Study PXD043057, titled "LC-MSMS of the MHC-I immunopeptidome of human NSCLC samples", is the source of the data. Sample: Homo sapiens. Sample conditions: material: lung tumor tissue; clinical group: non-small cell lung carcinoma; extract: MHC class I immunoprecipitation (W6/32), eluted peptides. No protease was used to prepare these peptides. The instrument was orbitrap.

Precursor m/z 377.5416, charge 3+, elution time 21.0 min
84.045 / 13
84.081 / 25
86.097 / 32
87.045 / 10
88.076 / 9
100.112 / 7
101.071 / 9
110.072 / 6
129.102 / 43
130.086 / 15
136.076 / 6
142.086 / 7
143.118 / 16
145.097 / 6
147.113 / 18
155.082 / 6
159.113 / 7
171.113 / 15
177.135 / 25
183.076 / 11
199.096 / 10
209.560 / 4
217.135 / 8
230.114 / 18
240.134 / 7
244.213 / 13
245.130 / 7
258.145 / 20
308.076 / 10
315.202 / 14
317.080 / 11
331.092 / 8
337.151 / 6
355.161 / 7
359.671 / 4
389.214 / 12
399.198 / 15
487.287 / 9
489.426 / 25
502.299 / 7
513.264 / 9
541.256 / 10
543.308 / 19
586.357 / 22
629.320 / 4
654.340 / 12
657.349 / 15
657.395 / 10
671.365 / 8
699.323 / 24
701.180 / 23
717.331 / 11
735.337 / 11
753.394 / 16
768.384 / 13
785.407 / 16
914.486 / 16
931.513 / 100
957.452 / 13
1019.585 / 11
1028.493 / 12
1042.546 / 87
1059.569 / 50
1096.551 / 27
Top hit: AQMRAAINQK
Confidence: 0.99
Cleavages seen: 5 of 9
Taxon: Homo sapiens
Identified fragments: 147.113 = y1, 389.214 = y3, 502.299 = y4, 931.513 = y8, 1059.569 = y9, 629.320 = b6, 129.102 = y1-H2O, 130.086 = y1-NH3, 258.145 = y2-NH3, 914.486 = y8-NH3, 1042.546 = y9-NH3, 183.076 = b2-NH3, 541.256 = b5-NH3, 84.045 = imm Q-NH3, 84.081 = imm K-NH3, 86.097 = imm L/I, 101.071 = imm Q